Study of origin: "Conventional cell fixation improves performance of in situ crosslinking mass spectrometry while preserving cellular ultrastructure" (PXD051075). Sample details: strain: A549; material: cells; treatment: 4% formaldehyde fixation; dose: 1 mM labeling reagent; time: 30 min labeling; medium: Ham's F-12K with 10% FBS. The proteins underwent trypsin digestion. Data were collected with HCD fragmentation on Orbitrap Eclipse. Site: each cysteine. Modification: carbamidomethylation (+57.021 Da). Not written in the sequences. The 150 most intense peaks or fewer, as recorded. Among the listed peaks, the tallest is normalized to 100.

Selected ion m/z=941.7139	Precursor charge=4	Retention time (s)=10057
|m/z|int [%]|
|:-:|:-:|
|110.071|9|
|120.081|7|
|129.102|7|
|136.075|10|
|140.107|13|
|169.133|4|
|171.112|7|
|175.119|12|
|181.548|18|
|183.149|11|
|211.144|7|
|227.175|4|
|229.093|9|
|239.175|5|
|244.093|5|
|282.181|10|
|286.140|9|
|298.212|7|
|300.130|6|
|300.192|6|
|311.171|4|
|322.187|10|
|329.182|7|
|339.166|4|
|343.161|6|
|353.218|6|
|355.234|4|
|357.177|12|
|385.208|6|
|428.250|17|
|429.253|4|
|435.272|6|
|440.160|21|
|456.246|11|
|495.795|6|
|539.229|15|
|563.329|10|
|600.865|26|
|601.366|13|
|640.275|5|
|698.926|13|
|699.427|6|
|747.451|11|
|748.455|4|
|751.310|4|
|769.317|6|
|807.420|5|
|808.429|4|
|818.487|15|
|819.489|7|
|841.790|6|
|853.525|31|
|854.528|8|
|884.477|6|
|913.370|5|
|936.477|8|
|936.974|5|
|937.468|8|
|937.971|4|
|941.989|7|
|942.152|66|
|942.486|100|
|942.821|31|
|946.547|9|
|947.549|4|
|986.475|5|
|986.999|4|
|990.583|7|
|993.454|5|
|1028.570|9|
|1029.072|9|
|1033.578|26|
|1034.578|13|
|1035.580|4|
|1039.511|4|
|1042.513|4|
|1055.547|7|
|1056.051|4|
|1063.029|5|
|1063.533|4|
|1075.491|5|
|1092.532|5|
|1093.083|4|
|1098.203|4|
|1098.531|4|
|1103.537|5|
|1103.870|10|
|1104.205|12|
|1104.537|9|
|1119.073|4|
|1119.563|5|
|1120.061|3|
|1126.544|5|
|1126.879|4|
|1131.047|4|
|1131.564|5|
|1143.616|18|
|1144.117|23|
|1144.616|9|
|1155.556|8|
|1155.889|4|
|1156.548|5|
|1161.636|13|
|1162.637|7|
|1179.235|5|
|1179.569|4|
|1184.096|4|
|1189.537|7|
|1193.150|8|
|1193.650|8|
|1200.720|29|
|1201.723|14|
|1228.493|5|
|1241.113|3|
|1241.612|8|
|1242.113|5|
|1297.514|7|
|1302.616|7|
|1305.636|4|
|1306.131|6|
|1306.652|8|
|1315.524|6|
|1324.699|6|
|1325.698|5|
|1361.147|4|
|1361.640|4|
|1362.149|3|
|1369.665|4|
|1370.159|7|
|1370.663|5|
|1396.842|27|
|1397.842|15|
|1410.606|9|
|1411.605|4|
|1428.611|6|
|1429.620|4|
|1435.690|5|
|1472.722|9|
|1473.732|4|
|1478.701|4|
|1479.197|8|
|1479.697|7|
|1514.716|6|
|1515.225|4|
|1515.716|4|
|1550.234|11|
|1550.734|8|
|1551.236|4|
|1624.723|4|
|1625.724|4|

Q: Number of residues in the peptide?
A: Number of residues: 33.

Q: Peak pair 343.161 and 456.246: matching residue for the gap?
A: The separation is 113.085, consistent with leucine or isoleucine (L/I) at residue mass 113.084.

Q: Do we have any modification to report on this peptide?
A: Yes, namely propionylation on K29.

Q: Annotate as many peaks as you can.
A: 120.081 = immonium F; 136.075 = immonium Y; 171.112 = b2; 175.119 = y1; 244.093 = ADG internal; 282.181 = PLA internal; 286.140 = b3; 322.187 = y2; 343.161 = b4; 353.218 = PLAA internal; 357.177 = DLQ internal; 428.250 = a5; 429.253 = a5+i; 435.272 = y3; 456.246 = b5; 563.329 = y4; 747.451 = y5; 748.455 = y5+i; 818.487 = y6; 819.489 = y6+i; 946.547 = y7; 947.549 = y7+i; 1033.578 = y8; 1034.578 = y8+i; 1035.580 = y8+2i; 1103.537 = y28(3+); 1103.870 = y28(3+)+i; 1104.205 = y28(3+)+2i; 1104.537 = y28(3+)+3i; 1119.073 = y18(2+); 1161.636 = y9; 1162.637 = y9+i; 1241.113 = y20(2+); 1241.612 = y20(2+)+i; 1242.113 = y20(2+)+2i; 1305.636 = y21(2+); 1306.131 = y21(2+)+i; 1324.699 = y10; 1325.698 = y10+i; 1361.147 = y22-NH3(2+); 1361.640 = y22-NH3(2+)+i; 1362.149 = y22-NH3(2+)+2i; 1369.665 = y22(2+); 1370.159 = y22(2+)+i; 1370.663 = y22(2+)+2i; 1478.701 = y24(2+); 1479.197 = y24(2+)+i; 1479.697 = y24(2+)+2i

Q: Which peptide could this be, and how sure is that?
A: VADGLPLAASMQEDEQSGRDLQQYQSQAK[+56.0262]QLFR
Match confidence: 90%

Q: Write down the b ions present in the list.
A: b2, b3, b4 and b5.

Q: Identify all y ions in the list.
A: y1, y2, y3, y4, y5, y6, y7, y8, y9, y10, y18, y20, y21, y22, y24 and y28.

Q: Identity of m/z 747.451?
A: The ion y5 accounts for m/z 747.451: the last 5 residues (KQLFR), charge 1+.

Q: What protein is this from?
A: Vesicle-trafficking protein SEC22b (SEC22B, O75396, Homo sapiens), residues 10 to 42.